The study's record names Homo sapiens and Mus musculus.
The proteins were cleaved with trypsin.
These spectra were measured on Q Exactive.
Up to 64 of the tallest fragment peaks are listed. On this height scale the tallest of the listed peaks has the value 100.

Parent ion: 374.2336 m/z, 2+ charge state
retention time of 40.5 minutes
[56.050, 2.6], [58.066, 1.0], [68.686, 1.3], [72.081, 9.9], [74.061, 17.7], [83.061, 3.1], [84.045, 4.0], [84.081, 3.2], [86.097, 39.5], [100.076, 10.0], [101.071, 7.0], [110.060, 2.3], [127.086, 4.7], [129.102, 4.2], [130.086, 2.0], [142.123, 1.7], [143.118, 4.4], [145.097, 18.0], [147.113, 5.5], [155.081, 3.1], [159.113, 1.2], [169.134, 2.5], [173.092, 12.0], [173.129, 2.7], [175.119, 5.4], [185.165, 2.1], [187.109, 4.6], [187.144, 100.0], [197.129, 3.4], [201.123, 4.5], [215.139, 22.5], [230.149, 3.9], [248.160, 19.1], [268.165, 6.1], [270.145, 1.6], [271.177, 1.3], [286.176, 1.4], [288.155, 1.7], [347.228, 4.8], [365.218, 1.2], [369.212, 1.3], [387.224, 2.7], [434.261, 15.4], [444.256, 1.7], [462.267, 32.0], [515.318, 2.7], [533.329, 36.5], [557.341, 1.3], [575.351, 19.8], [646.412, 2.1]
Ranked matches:
#1 TLVSVTK, very high
Elemental formula: C33H62N8O11; Theoretical neutral mass: 746.4538 Da; Share of listed intensity explained: 69%; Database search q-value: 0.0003; Measured neutral mass: 746.453 Da; Residues the ladder does not order: none
Peak identities:
  72.081 imm(V)
  74.061 a1
  84.081 imm(K-NH3)
  86.097 imm(L/I)
  129.102 y1-H2O
  130.086 y1-NH3
  147.113 y1
  159.113 int VS-CO
  173.129 int VT-CO
  187.109 int VS
  187.144 a2
  197.129 b2-H2O
  201.123 int VT
  215.139 b2
  230.149 y2-H2O
  248.160 y2
  268.165 int VSV-H2O
  270.145 int SVT-H2O
  286.176 int VSV
  288.155 int SVT
  347.228 y3
  387.224 int VSVT
  434.261 y4
  515.318 y5-H2O
  533.329 y5
  646.412 y6